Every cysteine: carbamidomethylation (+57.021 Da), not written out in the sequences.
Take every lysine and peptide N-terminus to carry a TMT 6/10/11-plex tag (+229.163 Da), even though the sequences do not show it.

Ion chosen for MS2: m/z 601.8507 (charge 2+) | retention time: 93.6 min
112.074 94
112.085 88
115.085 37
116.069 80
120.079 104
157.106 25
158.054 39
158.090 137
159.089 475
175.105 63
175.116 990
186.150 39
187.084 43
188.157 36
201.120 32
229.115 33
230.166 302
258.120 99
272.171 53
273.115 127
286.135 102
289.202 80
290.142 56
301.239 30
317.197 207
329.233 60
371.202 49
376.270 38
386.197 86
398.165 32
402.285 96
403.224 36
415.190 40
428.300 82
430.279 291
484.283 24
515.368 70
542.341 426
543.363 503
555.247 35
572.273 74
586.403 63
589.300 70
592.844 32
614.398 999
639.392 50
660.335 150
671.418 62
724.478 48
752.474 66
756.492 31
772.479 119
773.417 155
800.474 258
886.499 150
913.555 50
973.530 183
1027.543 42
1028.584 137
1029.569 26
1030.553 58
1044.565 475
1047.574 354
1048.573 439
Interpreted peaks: 112.09 = imm. R-NH3, 157.11 = y1-H2O, 158.09 = y1-NH3, 159.09 = imm. W, 175.12 = y1, 201.12 = internal LD-CO, 229.12 = internal LD, 230.17 = tag ion, 258.12 = internal AW, 273.12 = y2-NH3, 289.20 = a1, 290.14 = y2, 317.20 = b1, 371.20 = internal LAW, 386.20 = y3-NH3, 402.29 = a2, 403.22 = y3, 415.19 = internal WLD, 430.28 = b2, 484.28 = internal LLAW, 515.37 = a3, 543.36 = b3, 572.27 = y4-NH3, 586.40 = a4, 589.30 = y4, 592.84 = p-H2O²⁺, 614.40 = b4, 660.34 = y5, 772.48 = a5, 773.42 = y6, 800.47 = b5, 886.50 = y7, 913.56 = b6, 1028.58 = b7
Interpretation: SLLAWLDR
Conf.: secure, 99%
Precursor mass error: -12.8 ppm
Share of listed intensity explained: 65%
Cleavages seen: 7 of 7

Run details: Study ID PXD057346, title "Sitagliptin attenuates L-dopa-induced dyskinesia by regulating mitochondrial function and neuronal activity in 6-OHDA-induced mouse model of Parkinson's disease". The analysed material came from Mus musculus. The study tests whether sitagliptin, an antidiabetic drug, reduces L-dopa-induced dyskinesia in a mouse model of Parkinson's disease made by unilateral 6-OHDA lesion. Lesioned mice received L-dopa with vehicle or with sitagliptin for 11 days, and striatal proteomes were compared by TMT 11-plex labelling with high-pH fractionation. The sample: run type: fraction series; material: striatum; mixed conditions: vehicle + L-dopa and sitagliptin + L-dopa; fraction: fraction 01. enzyme=trypsin. The mass spectrometer used was Orbitrap Exploris 240, with HCD as the fragmentation method.